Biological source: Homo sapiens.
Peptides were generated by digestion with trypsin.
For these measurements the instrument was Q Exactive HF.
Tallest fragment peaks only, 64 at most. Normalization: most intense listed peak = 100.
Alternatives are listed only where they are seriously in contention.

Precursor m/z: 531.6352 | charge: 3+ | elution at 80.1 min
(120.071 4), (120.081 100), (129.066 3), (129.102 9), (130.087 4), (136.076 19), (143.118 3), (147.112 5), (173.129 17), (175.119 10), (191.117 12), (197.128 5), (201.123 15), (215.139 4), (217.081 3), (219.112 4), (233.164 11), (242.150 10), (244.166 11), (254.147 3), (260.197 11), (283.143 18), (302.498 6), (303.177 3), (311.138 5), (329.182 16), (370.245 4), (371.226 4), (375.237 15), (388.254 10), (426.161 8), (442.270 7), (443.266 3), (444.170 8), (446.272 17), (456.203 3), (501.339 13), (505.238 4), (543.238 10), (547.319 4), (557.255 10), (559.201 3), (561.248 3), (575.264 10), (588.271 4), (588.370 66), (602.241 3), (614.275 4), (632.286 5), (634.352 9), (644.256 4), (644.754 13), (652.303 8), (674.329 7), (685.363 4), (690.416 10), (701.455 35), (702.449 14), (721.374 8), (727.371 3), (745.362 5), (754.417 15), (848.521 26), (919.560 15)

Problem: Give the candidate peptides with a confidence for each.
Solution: ISASSEVAFLSIQIK [very high]

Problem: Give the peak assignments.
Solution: 147.112: y1, 260.197: y2, 388.254: y3, 501.339: y4, 588.370: y5, 701.455: y6, 848.521: y7, 919.560: y8, 201.123: b2, 575.264: b6, 674.329: b7, 129.102: y1-H2O, 130.087: y1-NH3, 370.245: y3-H2O, 371.226: y3-NH3, 254.147: b3-H2O, 557.255: b6-H2O, 173.129: a2, 244.166: a3, 191.117: int(AF-CO), 217.081: int(SE), 219.112: int(AF), 242.150: int(IQ), 329.182: int(SIQ), 120.081: imm. F

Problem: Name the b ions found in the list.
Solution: b2, b6 and b7.